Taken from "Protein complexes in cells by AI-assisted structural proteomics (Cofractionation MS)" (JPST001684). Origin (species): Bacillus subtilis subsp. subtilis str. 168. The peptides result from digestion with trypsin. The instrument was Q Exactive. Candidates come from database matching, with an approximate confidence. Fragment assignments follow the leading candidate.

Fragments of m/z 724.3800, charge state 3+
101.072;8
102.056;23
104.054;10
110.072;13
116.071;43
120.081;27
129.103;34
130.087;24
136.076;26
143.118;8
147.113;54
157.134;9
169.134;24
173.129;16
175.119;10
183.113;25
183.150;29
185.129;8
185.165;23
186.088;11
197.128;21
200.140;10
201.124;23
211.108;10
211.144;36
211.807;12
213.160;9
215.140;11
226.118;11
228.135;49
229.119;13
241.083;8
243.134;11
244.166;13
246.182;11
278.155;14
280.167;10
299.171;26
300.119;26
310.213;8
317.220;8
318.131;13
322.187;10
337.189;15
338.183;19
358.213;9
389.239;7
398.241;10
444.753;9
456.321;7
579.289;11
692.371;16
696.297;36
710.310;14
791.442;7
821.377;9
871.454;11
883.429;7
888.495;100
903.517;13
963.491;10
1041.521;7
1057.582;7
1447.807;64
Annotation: {"175.119": "y1 +R", "322.187": "y2 +F", "226.118": "y3++ +E", "579.289": "y4 +Q", "692.371": "y5 +I", "791.442": "y6 +V", "888.495": "y7 +P", "444.753": "y7++", "229.119": "b2 +ID", "1041.521": "b9", "963.491": "y16-NH3++", "211.108": "b2-H2O", "201.124": "a2", "310.213": "int IPV", "101.072": "Imm-Q", "102.056": "Imm-E", "120.081": "Imm-F"}
Candidates:
#1 IDALQEELEEIPVIQEFR 0.99
Modified residues: none
Theoretical neutral mass: 2170.1158 Da
Source protein: Uncharacterized protein YmcA (ymcA, O31779)
Protein's organism: Bacillus subtilis
Measured neutral mass: 2170.118 Da
Stretches of unproven order: I1-D2, A3-E9, E10-I11